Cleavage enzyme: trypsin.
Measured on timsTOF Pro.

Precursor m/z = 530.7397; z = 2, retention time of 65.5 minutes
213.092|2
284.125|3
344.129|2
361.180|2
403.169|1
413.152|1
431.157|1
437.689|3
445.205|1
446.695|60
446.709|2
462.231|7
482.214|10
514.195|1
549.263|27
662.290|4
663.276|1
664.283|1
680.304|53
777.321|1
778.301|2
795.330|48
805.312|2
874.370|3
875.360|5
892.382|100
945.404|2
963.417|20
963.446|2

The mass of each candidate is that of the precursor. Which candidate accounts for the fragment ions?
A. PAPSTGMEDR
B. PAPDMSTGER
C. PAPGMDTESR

The answer is B. Per candidate, the matched b and y ions number 5 for A, 9 for B and 5 for C.

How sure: confident, 99%
Annotated peaks: APD internal = 284.125; PDM internal = 344.129; y_3+ = 361.180; PDMS internal = 431.157; y_8-H2O++ = 437.689; y_4-NH3+ = 445.205; y_8++ = 446.695; y_4+ = 462.231; y_9++ = 482.214; y_5+ = 549.263; y_6-H2O+ = 662.290; y_6-NH3+ = 663.276; y_6+ = 680.304; y_7-H2O+ = 777.321; y_7-NH3+ = 778.301; y_7+ = 795.330; y_8-H2O+ = 874.370; y_8-NH3+ = 875.360; y_8+ = 892.382; y_9-H2O+ = 945.404; y_9+ = 963.417